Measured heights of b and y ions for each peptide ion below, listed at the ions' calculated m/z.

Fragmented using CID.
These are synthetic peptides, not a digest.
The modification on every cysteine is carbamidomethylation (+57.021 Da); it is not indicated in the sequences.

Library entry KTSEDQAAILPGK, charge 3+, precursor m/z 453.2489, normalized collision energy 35
147.113:20 "y1"
159.095:10 "b3^2+"
204.134:10 "y2"
207.639:20 "y4^2+"
230.150:120 "b2"
264.181:130 "y5^2+"
281.129:20 "b5^2+"
299.700:280 "y6^2+"
301.187:490 "y3"
317.182:30 "b3"
335.218:170 "y7^2+"
345.159:420 "b6^2+"
380.677:699 "b7^2+"
399.248:110 "y8^2+"
414.271:909 "y4"
416.196:819 "b8^2+"
446.225:30 "b4"
472.738:340 "b9^2+"
521.282:50 "y10^2+"
527.355:999 "y5"
529.280:230 "b10^2+"
561.251:70 "b5"
564.798:150 "y11^2+"
577.806:90 "b11^2+"
598.392:769 "y6"
606.317:50 "b12^2+"
615.322:130 "y12^2+"
669.429:220 "y7"
689.310:120 "b6"
760.347:220 "b7"
797.488:10 "y8"
831.384:120 "b8"
944.468:30 "b9"

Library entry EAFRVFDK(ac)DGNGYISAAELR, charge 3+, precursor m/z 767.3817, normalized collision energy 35
244.645:20 "y4^2+"
288.203:70 "y2"
302.166:20 "b5^2+"
417.246:110 "y3"
433.214:30 "b7^2+"
461.753:40 "y8^2+"
488.283:220 "y4"
490.264:10 "y9^2+"
504.257:40 "b4"
518.267:70 "b8^2+"
547.285:30 "y10^2+"
559.320:190 "y5"
575.780:110 "b9^2+"
603.325:70 "b5"
604.291:70 "b10^2+"
633.310:70 "y12^2+"
646.352:999 "y6"
661.312:210 "b11^2+"
689.823:360 "b12^2+"
718.362:120 "y13^2+"
750.393:230 "b6"
759.436:789 "y7"
771.355:40 "b13^2+"
775.876:30 "y14^2+"
827.897:659 "b14^2+"
849.410:50 "y15^2+"
865.420:160 "b7"
871.413:190 "b15^2+"
898.944:40 "y16^2+"
906.931:80 "b16^2+"
922.499:200 "y8"
942.450:150 "b17^2+"
976.995:40 "y17^2+"
979.521:280 "y9"
1006.971:100 "b18^2+"
1035.526:70 "b8"
1050.529:100 "y18^2+"
1063.513:110 "b19^2+"
1086.048:50 "y19^2+"
1093.564:50 "y10"
1150.553:60 "b9"
1207.574:30 "b10"
1265.612:20 "y12"
1378.639:30 "b12"

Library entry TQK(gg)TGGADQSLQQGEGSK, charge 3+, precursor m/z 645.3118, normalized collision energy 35
230.114:110 "b2"
234.145:30 "y2"
291.166:150 "y3"
303.148:10 "y6^2+"
315.664:10 "b5^2+"
344.175:30 "b6^2+"
367.177:80 "y7^2+"
379.693:10 "b7^2+"
420.209:100 "y4"
423.719:90 "y8^2+"
437.207:90 "b8^2+"
467.235:90 "y9^2+"
472.251:180 "b3"
477.230:470 "y5"
501.236:260 "b9^2+"
531.265:130 "y10^2+"
544.752:330 "b10^2+"
573.299:110 "b4"
588.778:260 "y11^2+"
601.294:639 "b11^2+"
605.289:519 "y6"
624.297:180 "y12^2+"
630.321:140 "b5"
652.807:10 "y13^2+"
665.323:220 "b12^2+"
681.318:110 "y14^2+"
687.342:60 "b6"
729.353:360 "b13^2+"
731.842:230 "y15^2+"
733.348:839 "y7"
758.379:180 "b7"
822.385:340 "b15^2+"
846.432:390 "y8"
850.895:70 "b16^2+"
852.911:999 "y16^2+"
873.406:100 "b8"
894.411:190 "b17^2+"
916.940:30 "y17^2+"
933.464:360 "y9"
1001.465:70 "b9"
1061.522:20 "y10"
1088.497:40 "b10"
1176.549:10 "y11"
1201.581:40 "b11"

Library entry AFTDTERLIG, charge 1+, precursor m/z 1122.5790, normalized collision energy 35
458.309:170 "y4"
536.235:10 "b5"
587.351:40 "y5"
665.278:30 "b6"
688.399:999 "y6"
803.426:80 "y7"
821.379:310 "b7"
904.473:30 "y8"
934.463:200 "b8"
1047.547:330 "b9"
1051.542:20 "y9"

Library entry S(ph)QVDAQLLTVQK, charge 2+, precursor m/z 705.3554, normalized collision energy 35
275.171:90 "y2"
296.064:70 "b2"
374.240:150 "y3"
395.133:120 "b3"
475.287:999 "y4"
510.160:40 "b4"
557.827:100 "y10^2+"
581.197:50 "b5"
588.372:250 "y5"
822.339:80 "b7"
829.514:180 "y7"
900.551:140 "y8"
935.423:140 "b8"
1015.578:330 "y9"
1036.471:30 "b9"
1114.647:100 "y10"
1135.539:50 "b10"
1263.598:40 "b11"

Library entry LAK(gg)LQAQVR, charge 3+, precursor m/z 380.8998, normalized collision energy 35
175.119:60 "y1"
185.128:180 "b2"
201.627:40 "y3^2+"
214.137:30 "b3^2+"
237.145:110 "y4^2+"
270.679:150 "b4^2+"
274.187:220 "y2"
301.174:110 "y5^2+"
334.708:649 "b5^2+"
357.716:120 "y6^2+"
370.227:240 "b6^2+"
402.246:350 "y3"
427.266:100 "b3"
434.256:70 "b7^2+"
473.283:909 "y4"
478.785:999 "y7^2+"
483.790:70 "b8^2+"
514.304:470 "y8^2+"
540.350:110 "b4"
601.342:80 "y5"
668.409:70 "b5"
739.446:20 "b6"

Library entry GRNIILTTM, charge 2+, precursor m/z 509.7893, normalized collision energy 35
150.058:136 "y1"
214.130:68 "b2"
251.106:545 "y2"
328.173:45 "b3"
334.216:159 "b6^2+"
352.154:500 "y3"
384.740:23 "b7^2+"
435.264:818 "b8^2+"
441.257:159 "b4"
465.238:659 "y4"
481.279:272 "y8^2+"
554.341:818 "b5"
578.322:91 "y5"
667.425:999 "b6"
691.406:45 "y6"
768.473:840 "b7"
805.449:454 "y7"
869.520:522 "b8"